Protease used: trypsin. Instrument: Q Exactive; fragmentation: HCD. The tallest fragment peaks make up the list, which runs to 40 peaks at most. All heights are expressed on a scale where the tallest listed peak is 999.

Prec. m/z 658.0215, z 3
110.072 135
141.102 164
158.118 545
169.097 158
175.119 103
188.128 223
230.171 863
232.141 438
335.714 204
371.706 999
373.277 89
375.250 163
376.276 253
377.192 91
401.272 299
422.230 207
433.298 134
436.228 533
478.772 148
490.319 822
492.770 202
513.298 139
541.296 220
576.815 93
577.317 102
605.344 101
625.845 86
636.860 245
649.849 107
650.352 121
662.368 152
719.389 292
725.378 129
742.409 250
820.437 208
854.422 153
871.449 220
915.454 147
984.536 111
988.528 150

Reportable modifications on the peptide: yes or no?
Yes. The peptide carries the following: a TMT 6/10/11-plex tag on the N-terminus and a TMT 6/10/11-plex tag on K16.

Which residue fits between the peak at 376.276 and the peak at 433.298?
A gap of 57.022 fits glycine (G), residue mass 57.021.

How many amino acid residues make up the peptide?
It has 16 residues.

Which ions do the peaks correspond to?
376.276 -> y1 +K(+229.16) | 433.298 -> y2 +G | 490.319 -> y3 +G | 605.344 -> y4 +D | 662.368 -> y5 +G | 719.389 -> y6 +G | 820.437 -> y7 +T | 988.528 -> y9 +PA | 742.409 -> b5 | 371.706 -> b5²⁺ | 871.449 -> b6 +E | 436.228 -> b6²⁺ | 984.536 -> b7 +L | 492.770 -> b7²⁺ | 541.296 -> b8²⁺ +P | 576.815 -> b9²⁺ +A | 513.298 -> b3-NH3 | 725.378 -> b5-NH3 | 854.422 -> b6-NH3 | 141.102 -> PA-CO internal | 169.097 -> PA internal | 230.171 -> intact tag | 577.317 -> b9²⁺ M+1

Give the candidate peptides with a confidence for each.
- (+229.16)-GRSPDELPATGGDGGK(+229.16) | 0.99

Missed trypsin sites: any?
Cleavage did not occur after R2; the total is 1.

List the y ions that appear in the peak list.
y1, y2, y3, y4, y5, y6, y7 and y9.

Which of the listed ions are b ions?
b5, b6, b7, b8 and b9.

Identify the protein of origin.
Protein diaphanous homolog 1 (Diaph1, O08808), residues 20 to 35.